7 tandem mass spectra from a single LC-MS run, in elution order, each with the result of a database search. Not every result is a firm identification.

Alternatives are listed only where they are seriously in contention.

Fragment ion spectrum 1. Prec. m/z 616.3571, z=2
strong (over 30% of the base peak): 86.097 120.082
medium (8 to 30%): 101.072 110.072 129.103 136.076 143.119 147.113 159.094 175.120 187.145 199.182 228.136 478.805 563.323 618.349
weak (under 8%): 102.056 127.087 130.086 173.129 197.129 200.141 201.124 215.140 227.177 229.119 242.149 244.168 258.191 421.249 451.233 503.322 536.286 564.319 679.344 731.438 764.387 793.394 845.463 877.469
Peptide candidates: unassigned
Neutral mass: 1230.700 Da

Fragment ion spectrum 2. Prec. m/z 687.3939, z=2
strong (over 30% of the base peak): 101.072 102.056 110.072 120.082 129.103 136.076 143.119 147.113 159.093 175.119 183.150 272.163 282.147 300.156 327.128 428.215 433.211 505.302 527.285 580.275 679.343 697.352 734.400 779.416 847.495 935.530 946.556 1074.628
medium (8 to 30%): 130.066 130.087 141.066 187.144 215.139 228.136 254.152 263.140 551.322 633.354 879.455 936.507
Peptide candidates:
1. [+27.9949]-GTIQVITQGTSLK (prob. 0.70)
Neutral mass: 1372.773 Da
Fragment matches: 101.072 = immonium Q, 129.103 = y1-H2O, 130.087 = y1-NH3, 147.113 = y1, 272.163 = a3, 282.147 = b3-H2O, 300.156 = b3, 428.215 = b4, 505.302 = y5, 527.285 = b5, 633.354 = y6, 734.400 = y7, 847.495 = y8, 946.556 = y9, 1074.628 = y10

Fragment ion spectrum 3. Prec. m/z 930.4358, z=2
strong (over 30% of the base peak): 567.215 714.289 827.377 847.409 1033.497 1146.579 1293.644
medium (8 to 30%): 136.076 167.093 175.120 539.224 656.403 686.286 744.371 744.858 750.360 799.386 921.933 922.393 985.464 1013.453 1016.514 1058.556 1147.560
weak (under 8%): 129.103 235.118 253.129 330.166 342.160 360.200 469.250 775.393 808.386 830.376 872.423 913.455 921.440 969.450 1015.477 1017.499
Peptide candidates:
1. DEAGH[+57.0215]FLWPGFGENAR (prob. 0.65)
Neutral mass: 1858.857 Da
Fragment matches: 175.120 = y1, 342.160 = int. H[+57.0215]F, 360.200 = y3, 539.224 = a5, 567.215 = b5, 714.289 = b6, 744.371 = y12++, 750.360 = y7, 799.386 = y14-H2O++, 808.386 = y14++, 827.377 = b7, 830.376 = y8-NH3, 847.409 = y8, 921.440 = precursor-H2O++, 921.933 = precursor-NH3++, 985.464 = a8, 1013.453 = b8, 1015.477 = y9-H2O, 1033.497 = y9, 1146.579 = y10, 1293.644 = y11

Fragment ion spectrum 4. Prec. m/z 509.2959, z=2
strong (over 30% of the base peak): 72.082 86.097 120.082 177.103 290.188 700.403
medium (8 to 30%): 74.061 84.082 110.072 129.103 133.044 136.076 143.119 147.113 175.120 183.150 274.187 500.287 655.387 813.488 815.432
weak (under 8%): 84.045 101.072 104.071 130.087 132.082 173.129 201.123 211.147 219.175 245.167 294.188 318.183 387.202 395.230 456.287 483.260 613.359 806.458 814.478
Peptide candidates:
1. [+57.0215]-FLSLPEVR (prob. 0.85)
Chemical formula: C47H76N12O13; Monoisotopic mass: 1016.5655 Da; Intensity explained: 73%; Protein: Probable serine carboxypeptidase CPVL (CPVL, Q9H3G5); Neutral mass: 1016.577 Da; Stretches of unproven order: S3-L4, P5-E6
Fragment matches: 72.082 = immonium V, 84.045 = immonium E-H2O, 86.097 = immonium L/I, 120.082 = immonium F, 173.129 = int. LS-CO, 175.120 = y1, 177.103 = a1, 183.150 = int. LP-CO, 201.123 = int. LS, 211.147 = int. LP, 274.187 = y2, 290.188 = a2, 318.183 = b2, 387.202 = b3-H2O, 483.260 = y4-NH3, 500.287 = y4, 700.403 = y6, 813.488 = y7

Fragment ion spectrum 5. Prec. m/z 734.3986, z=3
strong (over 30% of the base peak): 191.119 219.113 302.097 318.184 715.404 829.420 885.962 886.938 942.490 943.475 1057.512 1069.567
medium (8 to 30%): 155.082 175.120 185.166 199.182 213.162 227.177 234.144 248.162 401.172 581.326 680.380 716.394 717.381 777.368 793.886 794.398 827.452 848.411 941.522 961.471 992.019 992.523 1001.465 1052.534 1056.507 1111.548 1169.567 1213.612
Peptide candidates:
1. AFVILASQFLSH[+57.0215]DPEQLTK (prob. 0.35)
Neutral mass: 2200.174 Da
Fragment matches: 185.166 = int. VI-CO, 191.119 = a2, 199.182 = int. IL-CO, 213.162 = int. VI, 219.113 = b2, 227.177 = int. IL, 248.162 = y2, 318.184 = b3, 715.404 = y6, 829.420 = y14++, 885.962 = y15++, 1111.548 = y9

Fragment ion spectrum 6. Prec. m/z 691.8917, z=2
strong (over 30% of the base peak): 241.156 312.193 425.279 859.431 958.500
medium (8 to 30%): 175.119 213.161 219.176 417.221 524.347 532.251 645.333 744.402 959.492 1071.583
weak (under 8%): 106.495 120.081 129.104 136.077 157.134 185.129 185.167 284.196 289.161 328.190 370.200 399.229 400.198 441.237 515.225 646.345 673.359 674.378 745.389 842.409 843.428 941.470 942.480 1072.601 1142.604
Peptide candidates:
1. [+27.9949]-LVAIVDVIDQNR (prob. 0.90)
Chemical formula: C60H103N17O20; Monoisotopic mass: 1381.7565 Da; Intensity explained: 82%; Protein: Large ribosomal subunit protein eL14 (RPL14, P50914); Neutral mass: 1381.769 Da; Stretches of unproven order: L1-V2
Fragment matches: 157.134 = int. AI-CO, 175.119 = y1, 185.129 = int. AI, 213.161 = a2, 241.156 = b2, 284.196 = a3, 289.161 = y2, 312.193 = b3, 328.190 = int. IVD, 400.198 = y3-NH3, 417.221 = y3, 425.279 = b4, 515.225 = y4-NH3, 524.347 = b5, 532.251 = y4, 645.333 = y5, 744.402 = y6, 842.409 = y7-NH3, 859.431 = y7, 941.470 = y8-NH3, 942.480 = y8-NH3 M+1, 958.500 = y8, 1071.583 = y9

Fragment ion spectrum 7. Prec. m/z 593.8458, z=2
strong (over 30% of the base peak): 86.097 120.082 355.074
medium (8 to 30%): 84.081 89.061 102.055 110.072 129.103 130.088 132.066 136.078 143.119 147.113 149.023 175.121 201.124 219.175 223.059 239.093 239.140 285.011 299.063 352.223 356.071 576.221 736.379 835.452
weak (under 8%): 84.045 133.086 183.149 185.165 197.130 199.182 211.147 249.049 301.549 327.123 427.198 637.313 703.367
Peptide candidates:
1. [+27.9949]-LPLVVEDFVK (prob. 0.85)
Chemical formula: C57H91N11O16; Monoisotopic mass: 1185.6645 Da; Intensity explained: 48%; Protein: Glutamine amidotransferase-like class 1 domain-containing protein 1 (GATD1, Q8NB37); Neutral mass: 1185.677 Da; Stretches of unproven order: L1-P2, E6-V9
Fragment matches: 84.045 = immonium E-H2O, 84.081 = immonium K-NH3, 86.097 = immonium L/I, 102.055 = immonium E, 120.082 = immonium F, 129.103 = y1-H2O, 130.088 = y1-NH3, 147.113 = y1, 211.147 = a2, 239.140 = b2, 352.223 = b3, 637.313 = y5, 736.379 = y6, 835.452 = y7

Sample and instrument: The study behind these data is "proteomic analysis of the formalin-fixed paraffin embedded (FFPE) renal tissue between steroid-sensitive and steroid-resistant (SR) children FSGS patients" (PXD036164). The sample derives from Homo sapiens. FFPE sections deparaffinized (xylene, ethanol series), lysed/reduced/alkylated at 99°C, trypsin digested, C18 desalted; EASY-nLC 1200 C18 75 min gradient on Q Exactive HF-X, DDA, HCD. The sample: material: kidney biopsy, formalin-fixed paraffin-embedded; clinical group: focal segmental glomerulosclerosis (children). Enzymatic digestion was performed using trypsin. Fragmentation = HCD.